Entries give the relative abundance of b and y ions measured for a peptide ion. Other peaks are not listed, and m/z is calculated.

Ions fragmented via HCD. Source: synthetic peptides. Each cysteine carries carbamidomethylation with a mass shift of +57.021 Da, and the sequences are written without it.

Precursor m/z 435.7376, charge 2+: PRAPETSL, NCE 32
1) 132.102;68.0 y1
2) 211.629;4.0 b4++
3) 219.134;65.0 y2
4) 254.161;38.0 b2
5) 276.150;1.0 b5++
6) 320.182;4.0 y3
7) 325.198;51.0 b3
8) 326.674;3.0 b6++
9) 370.190;1.0 b7++
10) 422.251;2.0 b4
11) 546.277;2.0 y5
12) 551.294;100.0 b5
13) 617.314;4.0 y6
14) 652.341;60.0 b6
15) 739.373;52.0 b7

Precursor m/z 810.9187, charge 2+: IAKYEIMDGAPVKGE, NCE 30
1) 185.128;9.0 b2
2) 313.223;19.0 b3
3) 333.177;79.0 y3
4) 432.245;5.0 y4
5) 476.287;43.0 b4
6) 529.298;100.0 y5
7) 600.335;6.0 y6
8) 605.329;31.0 b5
9) 657.357;34.0 y7
10) 718.413;20.0 b6
11) 718.858;47.0 y13++
12) 737.392;4.0 b14++
13) 754.377;24.0 y14++
14) 772.384;23.0 y8
15) 849.454;11.0 b7
16) 903.424;40.0 y9
17) 964.481;16.0 b8
18) 1016.508;29.0 y10
19) 1021.502;4.0 b9
20) 1092.539;32.0 b10
21) 1145.551;36.0 y11
22) 1288.661;15.0 b12
23) 1308.614;49.0 y12
24) 1436.709;8.0 y13
25) 1507.746;5.0 y14

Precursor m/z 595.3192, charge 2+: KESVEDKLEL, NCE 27
1) 132.102;6.0 y1
2) 258.145;12.0 b2
3) 261.145;14.0 y2
4) 345.177;5.0 b3
5) 374.229;6.0 y3
6) 423.234;1.0 y7++
7) 444.245;10.0 b4
8) 465.251;13.0 b8++
9) 502.324;11.0 y4
10) 529.772;100.0 b9++
11) 573.288;14.0 b5
12) 617.350;13.0 y5
13) 688.315;26.0 b6
14) 746.393;20.0 y6
15) 816.410;31.0 b7
16) 845.461;7.0 y7
17) 929.494;43.0 b8
18) 932.494;51.0 y8
19) 1058.536;6.0 b9
20) 1061.536;37.0 y9

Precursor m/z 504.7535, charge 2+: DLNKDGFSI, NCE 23
1) 132.102;33.0 y1
2) 219.134;46.0 y2
3) 229.118;32.0 b2
4) 343.161;4.0 b3
5) 439.206;7.0 b8++
6) 447.240;4.0 y8++
7) 471.256;2.0 b4
8) 538.251;3.0 y5
9) 586.283;3.0 b5
10) 643.305;3.0 b6
11) 666.346;15.0 y6
12) 780.389;100.0 y7
13) 790.373;33.0 b7
14) 877.405;33.0 b8

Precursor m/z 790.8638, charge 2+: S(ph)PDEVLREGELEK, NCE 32
1) 147.113;30.0 y1
2) 265.058;3.0 b2
3) 276.155;19.0 y2
4) 380.085;2.0 b3
5) 389.239;20.0 y3
6) 509.128;5.0 b4
7) 518.282;2.0 y4
8) 536.803;6.0 y9++
9) 575.304;9.0 y5
10) 596.748;2.0 b10++
11) 601.325;43.0 y10++
12) 658.838;19.0 y11++
13) 704.346;7.0 y6
14) 707.365;100.0 y12++
15) 860.447;13.0 y7
16) 877.382;2.0 b7
17) 973.531;22.0 y8
18) 1072.600;14.0 y9
19) 1192.488;6.0 b10
20) 1201.642;28.0 y10
21) 1305.572;4.0 b11
22) 1316.669;5.0 y11
23) 1434.615;3.0 b12

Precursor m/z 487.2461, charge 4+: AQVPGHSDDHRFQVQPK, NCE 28
1) 147.113;7.0 y1
2) 200.103;38.0 b2
3) 244.166;13.0 y2
4) 299.171;5.0 b3
5) 498.580;12.0 y12+++
6) 517.587;5.0 y13+++
7) 520.293;74.0 y8++
8) 549.938;100.0 y14+++
9) 577.807;4.0 y9++
10) 582.961;48.0 y15+++
11) 625.647;2.0 y16+++
12) 635.320;5.0 y10++
13) 678.836;10.0 y11++
14) 746.420;1.0 y6
15) 747.366;5.0 y12++
16) 775.877;12.0 y13++
17) 824.403;15.0 y14++